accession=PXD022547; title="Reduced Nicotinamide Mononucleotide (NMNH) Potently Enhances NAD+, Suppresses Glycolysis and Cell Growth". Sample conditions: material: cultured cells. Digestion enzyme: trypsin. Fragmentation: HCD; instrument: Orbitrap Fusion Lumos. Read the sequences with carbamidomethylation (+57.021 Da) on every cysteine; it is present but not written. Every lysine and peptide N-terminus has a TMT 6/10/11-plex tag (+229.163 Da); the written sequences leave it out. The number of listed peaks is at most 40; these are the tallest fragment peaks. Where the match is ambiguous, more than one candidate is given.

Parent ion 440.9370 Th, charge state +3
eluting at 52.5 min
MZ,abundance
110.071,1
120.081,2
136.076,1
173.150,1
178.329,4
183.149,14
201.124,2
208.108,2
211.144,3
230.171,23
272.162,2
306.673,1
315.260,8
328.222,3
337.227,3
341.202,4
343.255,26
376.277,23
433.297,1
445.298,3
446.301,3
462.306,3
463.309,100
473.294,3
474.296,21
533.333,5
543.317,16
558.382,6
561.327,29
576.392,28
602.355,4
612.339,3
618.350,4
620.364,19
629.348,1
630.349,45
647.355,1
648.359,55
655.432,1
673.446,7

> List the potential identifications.
IMSSPLSK
ID confidence: confident

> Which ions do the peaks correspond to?
463.309 y2+
648.359 b4+
630.349 b4-H2O+
561.327 b3+
576.392 y3+
343.255 b1+
376.277 y1+
230.171 whole tag
474.296 b2+
620.364 a4+
543.317 b3-H2O+
183.149 PL-CO internal
315.260 a1+
673.446 y4+
558.382 y3-H2O+
533.333 a3+
337.227 y4++
446.301 a2+
328.222 y4-H2O++
211.144 PL internal
445.298 y2-H2O+
201.124 LS internal
655.432 y4-H2O+